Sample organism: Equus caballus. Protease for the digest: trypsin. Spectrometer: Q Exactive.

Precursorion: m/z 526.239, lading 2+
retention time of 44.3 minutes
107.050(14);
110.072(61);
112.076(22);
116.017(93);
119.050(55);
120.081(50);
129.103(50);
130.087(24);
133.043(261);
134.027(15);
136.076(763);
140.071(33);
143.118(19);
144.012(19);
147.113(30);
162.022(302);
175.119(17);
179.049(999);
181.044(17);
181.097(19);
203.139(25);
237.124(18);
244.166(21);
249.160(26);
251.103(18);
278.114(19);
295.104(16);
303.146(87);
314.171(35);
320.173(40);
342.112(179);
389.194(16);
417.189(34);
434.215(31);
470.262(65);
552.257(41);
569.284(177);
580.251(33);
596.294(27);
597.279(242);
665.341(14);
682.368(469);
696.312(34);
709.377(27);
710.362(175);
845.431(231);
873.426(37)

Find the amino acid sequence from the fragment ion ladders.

The precursor at m/z 526.239 with charge 2+ has a neutral mass of 1050.463 Da.

Here is the b series, read from the N-terminus and starting from a proton (1.007):
b2 320.173: +319.166 = tentatively R + Y, order unknown
b ion 434.215: +114.042 = perhaps N, or G + G
b ion 597.279: +163.064 = Y
b ion 710.362: +113.083 = L/I
b ion 873.426: +163.064 = Y
Mass difference, last b ion to MH+ minus H2O: 160.03 = C(+57.02)

What the steps support is {319.166}{114.042}YLYC[+57.0215]; they leave the rest open. Read L as L or I.

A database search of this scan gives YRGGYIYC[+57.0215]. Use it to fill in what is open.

- YR: calculated 319.164, observed 319.166
- GG: calculated 114.043, observed 114.042
Total: 1050.459 Da calculated, 1050.463 Da from the precursor.

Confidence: near certain, 98%
Fragment matches: imm. C(cam) (133.043), imm. Y (136.076), y1 (179.049), int(GGY) (278.114), b2-NH3 (303.146), b2 (320.173), y2 (342.112), b4-NH3 (417.189), b4 (434.215), a5 (569.284), b5-NH3 (580.251), b5 (597.279), a6 (682.368), b6 (710.362), a7 (845.431), b7 (873.426)